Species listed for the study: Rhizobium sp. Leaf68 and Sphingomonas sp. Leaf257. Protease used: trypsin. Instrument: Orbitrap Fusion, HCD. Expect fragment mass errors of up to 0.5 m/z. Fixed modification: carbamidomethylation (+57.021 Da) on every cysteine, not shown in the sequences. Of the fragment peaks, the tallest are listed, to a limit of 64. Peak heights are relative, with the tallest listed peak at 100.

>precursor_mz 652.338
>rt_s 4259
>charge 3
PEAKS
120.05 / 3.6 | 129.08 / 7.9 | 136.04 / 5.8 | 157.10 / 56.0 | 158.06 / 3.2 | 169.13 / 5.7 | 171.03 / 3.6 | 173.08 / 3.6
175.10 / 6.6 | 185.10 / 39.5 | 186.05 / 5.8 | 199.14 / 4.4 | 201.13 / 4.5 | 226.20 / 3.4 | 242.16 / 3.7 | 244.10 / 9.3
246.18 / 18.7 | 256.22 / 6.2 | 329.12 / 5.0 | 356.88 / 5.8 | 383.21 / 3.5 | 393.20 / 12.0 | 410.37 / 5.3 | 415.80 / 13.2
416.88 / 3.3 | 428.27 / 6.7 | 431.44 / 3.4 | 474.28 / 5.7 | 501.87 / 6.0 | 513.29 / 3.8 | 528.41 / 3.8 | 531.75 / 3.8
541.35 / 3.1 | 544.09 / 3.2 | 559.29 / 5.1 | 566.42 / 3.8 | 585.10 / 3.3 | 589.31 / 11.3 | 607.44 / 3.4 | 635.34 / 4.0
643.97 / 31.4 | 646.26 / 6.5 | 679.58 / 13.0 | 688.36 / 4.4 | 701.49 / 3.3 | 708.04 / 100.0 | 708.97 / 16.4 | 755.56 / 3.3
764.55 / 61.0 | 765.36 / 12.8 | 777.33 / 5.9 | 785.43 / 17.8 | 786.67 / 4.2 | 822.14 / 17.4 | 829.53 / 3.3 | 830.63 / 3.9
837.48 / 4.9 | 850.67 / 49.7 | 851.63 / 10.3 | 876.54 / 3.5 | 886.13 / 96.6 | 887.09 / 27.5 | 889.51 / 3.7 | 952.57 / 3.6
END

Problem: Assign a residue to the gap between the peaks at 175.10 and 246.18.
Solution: Gap of 71.08 observed, consistent with residue mass 71.04 for alanine (A).

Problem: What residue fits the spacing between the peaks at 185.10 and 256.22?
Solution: The step is 71.12; alanine (A) has residue mass 71.04 and matches it.

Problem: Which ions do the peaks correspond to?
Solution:
- y1 +R, 175.10
- y2 +A, 246.18
- y5 +AIE, 559.29
- y7++ +RD, 415.80
- y11++, 643.97
- y12++ +A, 679.58
- y13++ +G, 708.04
- y14++ +I, 764.55
- y15++ +D, 822.14
- y16++ +G, 850.67
- y17++ +A, 886.13
- b2 +AL, 185.10
- b3 +A, 256.22
- b5 +GD, 428.27
- y1-H2O or a2, 157.10

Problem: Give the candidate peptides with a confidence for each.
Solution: ALAGDIGAPLMDRDAIEAR
Estimated confidence: 99%

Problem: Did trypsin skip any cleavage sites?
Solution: After R13; 1 in total.